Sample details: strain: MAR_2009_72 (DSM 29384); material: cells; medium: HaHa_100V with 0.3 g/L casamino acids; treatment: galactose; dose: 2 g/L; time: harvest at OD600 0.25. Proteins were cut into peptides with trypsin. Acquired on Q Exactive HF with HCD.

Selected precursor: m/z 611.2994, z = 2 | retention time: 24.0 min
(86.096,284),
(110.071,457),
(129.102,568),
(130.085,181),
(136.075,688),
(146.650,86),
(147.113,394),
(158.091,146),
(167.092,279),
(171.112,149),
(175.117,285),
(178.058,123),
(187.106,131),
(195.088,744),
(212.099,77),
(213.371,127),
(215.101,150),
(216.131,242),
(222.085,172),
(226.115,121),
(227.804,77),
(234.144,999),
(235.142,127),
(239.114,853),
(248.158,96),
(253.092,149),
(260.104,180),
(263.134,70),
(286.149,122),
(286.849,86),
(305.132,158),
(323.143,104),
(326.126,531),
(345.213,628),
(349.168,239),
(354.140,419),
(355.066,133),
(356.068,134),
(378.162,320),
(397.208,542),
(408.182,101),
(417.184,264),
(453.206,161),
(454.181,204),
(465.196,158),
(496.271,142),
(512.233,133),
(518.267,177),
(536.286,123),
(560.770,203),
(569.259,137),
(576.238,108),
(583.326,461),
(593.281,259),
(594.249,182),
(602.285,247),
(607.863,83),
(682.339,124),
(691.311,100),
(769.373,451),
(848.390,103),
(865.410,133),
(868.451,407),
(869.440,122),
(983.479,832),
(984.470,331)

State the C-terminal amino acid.
Arginine (R)

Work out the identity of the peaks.
86.096 [imm. L/I]; 110.071 [imm. H]; 136.075 [imm. Y]; 158.091 [y1-NH3]; 175.117 [y1]; 239.114 [b2]; 354.140 [b3]; 408.182 [y3-NH3]; 453.206 [b4]; 560.770 [y10 2+]; 569.259 [y5]; 602.285 [prec-H2O 2+]; 682.339 [y6]; 769.373 [y7]; 868.451 [y8]; 983.479 [y9]

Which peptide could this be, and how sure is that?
{"THDVSISGSYR": "firm"}

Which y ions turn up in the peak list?
y1, y5, y6, y7, y8, y9 and y10.

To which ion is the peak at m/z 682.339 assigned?
m/z 682.339 = y6; the last 6 residues (ISGSYR), charge 1+.